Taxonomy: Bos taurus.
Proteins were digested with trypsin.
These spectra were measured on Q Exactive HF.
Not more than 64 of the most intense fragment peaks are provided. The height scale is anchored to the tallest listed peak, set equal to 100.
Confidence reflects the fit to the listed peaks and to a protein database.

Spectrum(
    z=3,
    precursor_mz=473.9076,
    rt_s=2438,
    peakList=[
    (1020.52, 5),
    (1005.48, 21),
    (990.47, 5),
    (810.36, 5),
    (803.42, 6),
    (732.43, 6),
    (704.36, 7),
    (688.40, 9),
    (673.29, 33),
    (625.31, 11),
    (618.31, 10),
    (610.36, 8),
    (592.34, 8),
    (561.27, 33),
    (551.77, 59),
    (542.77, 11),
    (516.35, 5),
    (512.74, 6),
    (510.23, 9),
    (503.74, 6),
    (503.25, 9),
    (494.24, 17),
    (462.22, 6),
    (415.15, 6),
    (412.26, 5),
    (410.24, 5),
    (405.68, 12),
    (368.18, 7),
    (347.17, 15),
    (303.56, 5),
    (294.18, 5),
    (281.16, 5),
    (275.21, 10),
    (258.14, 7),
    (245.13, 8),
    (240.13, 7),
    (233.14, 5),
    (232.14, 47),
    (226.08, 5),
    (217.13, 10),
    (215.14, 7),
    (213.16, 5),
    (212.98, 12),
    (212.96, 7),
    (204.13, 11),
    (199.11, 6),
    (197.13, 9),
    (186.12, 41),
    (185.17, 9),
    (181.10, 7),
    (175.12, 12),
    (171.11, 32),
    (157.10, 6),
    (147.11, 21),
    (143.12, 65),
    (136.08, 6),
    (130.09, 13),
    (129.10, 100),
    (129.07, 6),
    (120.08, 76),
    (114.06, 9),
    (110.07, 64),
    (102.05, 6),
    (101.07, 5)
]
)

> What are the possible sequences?
AVFPSDDGDLQKK
How sure: 99%
Other contenders: none

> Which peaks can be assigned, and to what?
147.11 = y1 | 275.21 = y2 | 516.35 = y4 | 688.40 = y6 | 803.42 = y7 | 1005.48 = y9 | 503.25 = y9++ | 551.77 = y10++ | 368.18 = y10+++ | 625.31 = y11++ | 171.11 = b2 | 129.10 = y1-H2O | 130.09 = y1-NH3 | 494.24 = y9-H2O++ | 542.77 = y10-H2O++ | 143.12 = a2 | 415.15 = PSDD internal | 101.07 = imm. Q | 120.08 = imm. F